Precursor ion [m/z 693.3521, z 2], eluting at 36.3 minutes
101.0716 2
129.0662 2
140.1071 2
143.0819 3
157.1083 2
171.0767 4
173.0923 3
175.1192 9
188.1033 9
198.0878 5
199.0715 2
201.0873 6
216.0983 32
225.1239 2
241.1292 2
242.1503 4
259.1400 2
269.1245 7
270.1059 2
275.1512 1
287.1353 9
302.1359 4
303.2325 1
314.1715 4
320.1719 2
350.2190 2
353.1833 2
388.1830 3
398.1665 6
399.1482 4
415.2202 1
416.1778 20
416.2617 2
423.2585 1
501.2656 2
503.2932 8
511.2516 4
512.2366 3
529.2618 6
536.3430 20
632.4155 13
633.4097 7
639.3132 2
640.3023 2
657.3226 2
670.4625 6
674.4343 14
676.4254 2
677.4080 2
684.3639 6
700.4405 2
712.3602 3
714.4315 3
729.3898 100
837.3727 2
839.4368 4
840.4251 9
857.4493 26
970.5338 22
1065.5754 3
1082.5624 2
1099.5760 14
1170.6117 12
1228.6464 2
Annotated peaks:
175.1192	y(1)
416.2617	y(3)
503.2932	y(4)
729.3898	y(6)
857.4493	y(7)
970.5338	y(8)
1099.5760	y(9)
1170.6117	y(10)
216.0983	b(2)
287.1353	b(3)
416.1778	b(4)
529.2618	b(5)
657.3226	b(6)
157.1083	y(1)-H2O
712.3602	y(6)-NH3
839.4368	y(7)-H2O
840.4251	y(7)-NH3
198.0878	b(2)-H2O
199.0715	b(2)-NH3
269.1245	b(3)-H2O
270.1059	b(3)-NH3
398.1665	b(4)-H2O
399.1482	b(4)-NH3
511.2516	b(5)-H2O
512.2366	b(5)-NH3
639.3132	b(6)-H2O
188.1033	a(2)
259.1400	a(3)
388.1830	a(4)
501.2656	a(5)
173.0923	int. TA
201.0873	int. AE
242.1503	int. LQ
302.1359	int. TAE
314.1715	int. AEL
415.2202	int. TAEL
101.0716	immonium Q
Putative IDs:
  NTAELQPESGK[Propionyl]R: 0.90
PTMs: propionylation on K11
Chemical formula: C57H96N18O22
Explained intensity: 76%
Backbone bonds with an ion: 8 of 11
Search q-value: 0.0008
Organism: Homo sapiens

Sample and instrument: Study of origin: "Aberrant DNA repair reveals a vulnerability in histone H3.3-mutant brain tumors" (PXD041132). The analysed material came from Homo sapiens. Conditions of this sample: strain: U2OS; material: cells (histone gel bands from total extract). Proteolysis: trypsin. Measured on Q Exactive HF (HCD).